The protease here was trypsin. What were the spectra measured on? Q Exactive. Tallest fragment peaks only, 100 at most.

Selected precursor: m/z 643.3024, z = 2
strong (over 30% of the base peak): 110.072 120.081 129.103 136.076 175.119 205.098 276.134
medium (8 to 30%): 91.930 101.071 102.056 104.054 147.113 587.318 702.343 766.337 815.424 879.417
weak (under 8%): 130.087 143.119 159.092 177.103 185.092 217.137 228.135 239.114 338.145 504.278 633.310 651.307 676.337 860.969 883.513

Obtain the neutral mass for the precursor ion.
From (m/z − 1.00728) × 2 we get 1284.590 Da.

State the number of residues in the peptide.
11 residues in total.

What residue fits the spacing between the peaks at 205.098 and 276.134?
The difference is 71.036, which corresponds to alanine (A), residue mass 71.037.

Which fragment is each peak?
175.119,y(1) +R
504.278,y(4) +LTD
651.307,y(5) +M(ox)
766.337,y(6) +D
879.417,y(7) +L
205.098,b(2) +FG
276.134,b(3) +A
587.318,y(5)-CH4SO
633.310,y(5)-H2O
702.343,y(6)-CH4SO
815.424,y(7)-CH4SO
177.103,a(2)
104.054,imm. M
120.081,imm. F

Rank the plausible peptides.
1. FGAMLDM(ox)LTDR | 99%